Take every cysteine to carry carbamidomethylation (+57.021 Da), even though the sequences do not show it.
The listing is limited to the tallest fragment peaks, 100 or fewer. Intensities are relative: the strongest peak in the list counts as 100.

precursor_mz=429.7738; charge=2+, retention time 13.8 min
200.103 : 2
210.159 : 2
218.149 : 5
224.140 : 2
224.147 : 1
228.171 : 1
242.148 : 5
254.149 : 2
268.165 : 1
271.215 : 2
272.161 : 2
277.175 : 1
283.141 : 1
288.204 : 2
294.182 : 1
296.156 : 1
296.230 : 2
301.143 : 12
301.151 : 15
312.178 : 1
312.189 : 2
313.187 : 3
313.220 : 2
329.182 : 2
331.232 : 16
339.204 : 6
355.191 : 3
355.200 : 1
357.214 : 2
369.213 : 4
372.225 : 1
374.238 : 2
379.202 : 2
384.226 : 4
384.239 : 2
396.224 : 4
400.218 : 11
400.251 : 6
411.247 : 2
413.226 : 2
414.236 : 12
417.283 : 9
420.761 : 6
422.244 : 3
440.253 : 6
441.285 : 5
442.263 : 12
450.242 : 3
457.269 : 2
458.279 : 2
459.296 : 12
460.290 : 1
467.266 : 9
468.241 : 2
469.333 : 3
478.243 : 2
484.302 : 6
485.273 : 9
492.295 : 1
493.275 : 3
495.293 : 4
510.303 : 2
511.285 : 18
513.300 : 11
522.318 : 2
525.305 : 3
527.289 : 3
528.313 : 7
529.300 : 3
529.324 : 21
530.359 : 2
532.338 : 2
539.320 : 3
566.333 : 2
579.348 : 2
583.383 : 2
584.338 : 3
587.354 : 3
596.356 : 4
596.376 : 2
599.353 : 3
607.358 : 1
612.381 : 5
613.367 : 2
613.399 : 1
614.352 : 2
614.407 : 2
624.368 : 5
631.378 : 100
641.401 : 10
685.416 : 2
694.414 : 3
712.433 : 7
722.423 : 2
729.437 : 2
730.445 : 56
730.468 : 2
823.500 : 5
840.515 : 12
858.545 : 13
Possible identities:
- KVTAQLAK | secure
Mods: none
Formula: C38H71N11O11
Calculated monoisotopic mass: 857.5335 Da
Precursor error: -0.5 ppm
Share of listed intensity explained: 60%
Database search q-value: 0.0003
Protein match: ATP synthase gamma chain (atpG, B8H5I1)
Location: 123-130
Measured neutral mass: 857.533 Da
Order taken from the database: T3-A4
Fragment ions: internal-AQ at 200.103, b2-H2O at 210.159, y2 at 218.149, b2 at 228.171, internal-QL at 242.148, internal-VTA-H2O at 254.149, internal-VTA at 272.161, internal-TAQ-H2O at 283.141, internal-TAQ at 301.151, b3-NH3 at 312.189, internal-AQL at 313.187, y3 at 331.232, y7-NH3^2+ at 357.214, internal-AQLA at 384.226, internal-VTAQ at 400.218, b4 at 400.251, internal-TAQL at 414.236, y4-NH3 at 442.263, y4 at 459.296, b5-H2O at 510.303, b5-NH3 at 511.285, y5-NH3 at 513.300, b5 at 528.313, y6-H2O at 613.367, a6 at 613.399, y6-NH3 at 614.352, b6-NH3 at 624.368, y6 at 631.378, b6 at 641.401, b7-H2O at 694.414, b7 at 712.433, y7 at 730.445, p at 858.545

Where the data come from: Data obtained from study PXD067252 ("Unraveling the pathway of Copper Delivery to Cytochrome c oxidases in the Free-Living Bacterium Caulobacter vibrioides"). Taxon: Caulobacter vibrioides NA1000. The peptides come from proteins digested with trypsin. What were the spectra measured on? timsTOF Pro.